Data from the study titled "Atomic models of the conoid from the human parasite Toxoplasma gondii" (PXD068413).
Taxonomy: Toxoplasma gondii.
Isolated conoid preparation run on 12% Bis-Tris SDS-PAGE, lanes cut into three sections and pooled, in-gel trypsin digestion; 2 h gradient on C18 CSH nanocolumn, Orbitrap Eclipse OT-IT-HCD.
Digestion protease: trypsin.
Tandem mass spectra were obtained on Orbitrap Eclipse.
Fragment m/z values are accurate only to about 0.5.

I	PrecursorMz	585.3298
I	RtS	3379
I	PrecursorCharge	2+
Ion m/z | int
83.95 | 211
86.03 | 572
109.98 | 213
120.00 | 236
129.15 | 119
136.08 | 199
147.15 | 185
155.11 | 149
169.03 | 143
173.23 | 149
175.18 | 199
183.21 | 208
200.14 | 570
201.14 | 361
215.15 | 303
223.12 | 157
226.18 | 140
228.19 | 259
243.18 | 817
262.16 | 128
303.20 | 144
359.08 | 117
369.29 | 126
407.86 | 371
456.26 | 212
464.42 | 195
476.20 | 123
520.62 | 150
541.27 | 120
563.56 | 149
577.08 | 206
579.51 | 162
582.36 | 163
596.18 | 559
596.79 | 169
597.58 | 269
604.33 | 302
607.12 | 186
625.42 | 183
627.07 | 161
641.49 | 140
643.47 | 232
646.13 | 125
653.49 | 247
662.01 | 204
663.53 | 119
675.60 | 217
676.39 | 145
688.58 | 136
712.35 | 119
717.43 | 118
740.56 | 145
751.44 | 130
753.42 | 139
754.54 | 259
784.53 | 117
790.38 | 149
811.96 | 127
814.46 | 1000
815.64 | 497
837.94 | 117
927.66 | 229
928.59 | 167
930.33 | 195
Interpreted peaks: 814.46 = y7+; 243.18 = b2+; 815.64 = y7+ iso1; 407.86 = y7++; 215.15 = a2+; 604.33 = y5+; 927.66 = y8+; 175.18 = y1+; 464.42 = y8++; 928.59 = y8+ iso1; 303.20 = y2+; 717.43 = y6+
Proposed peptides: {"LELPLTAEQR": 0.99}
Elemental formula: C51H88N14O17 | Explained intensity: 30% | Bond coverage: 6 of 9 | Protein: Transmembrane protein (TGME49_226690, S8G627) | Taxon: Toxoplasma gondii | Measured neutral mass: 1168.645 Da | Residues the ladder does not order: L1-E2, T6-E8